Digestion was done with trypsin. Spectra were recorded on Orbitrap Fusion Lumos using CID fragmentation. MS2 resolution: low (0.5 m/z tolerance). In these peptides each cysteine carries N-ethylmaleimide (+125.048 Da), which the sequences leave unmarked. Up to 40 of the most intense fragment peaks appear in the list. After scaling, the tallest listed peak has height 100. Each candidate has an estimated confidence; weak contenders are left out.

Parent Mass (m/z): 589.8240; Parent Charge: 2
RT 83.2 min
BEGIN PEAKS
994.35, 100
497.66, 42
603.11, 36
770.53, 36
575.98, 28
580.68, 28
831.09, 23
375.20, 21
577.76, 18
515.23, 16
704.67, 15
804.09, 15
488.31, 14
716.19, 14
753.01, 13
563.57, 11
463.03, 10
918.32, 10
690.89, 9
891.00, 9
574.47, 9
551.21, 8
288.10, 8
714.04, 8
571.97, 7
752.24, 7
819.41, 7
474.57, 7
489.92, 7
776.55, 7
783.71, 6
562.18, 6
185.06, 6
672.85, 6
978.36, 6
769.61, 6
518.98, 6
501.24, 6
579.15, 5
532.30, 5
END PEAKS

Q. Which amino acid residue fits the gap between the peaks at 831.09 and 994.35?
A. The interval measures 163.26 and matches tyrosine (Y), residue mass 163.06.

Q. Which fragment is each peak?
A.
ion	m/z
y(2) +LR	288.10
y(3) +S	375.20
y(4) +L	488.31
y(5) +D	603.11
y(6) +I	716.19
y(7) +D	831.09
y(8) +Y	994.35
y(8)^2	497.66
b(2) +AI	185.06
b(4) +YD	463.03
b(5) +I	575.98
b(6) +D	690.89
b(7) +L	804.09
b(8) +S	891.00
precursor-H2O^2	580.68

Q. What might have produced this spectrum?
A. AIYDIDLSLR
Confidence: secure

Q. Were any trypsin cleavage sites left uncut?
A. None present.

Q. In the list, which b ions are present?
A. b2, b4, b5, b6, b7 and b8.

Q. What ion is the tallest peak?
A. mz=994.35; ion=y(8); description=the last 8 residues (YDIDLSLR), charge 1+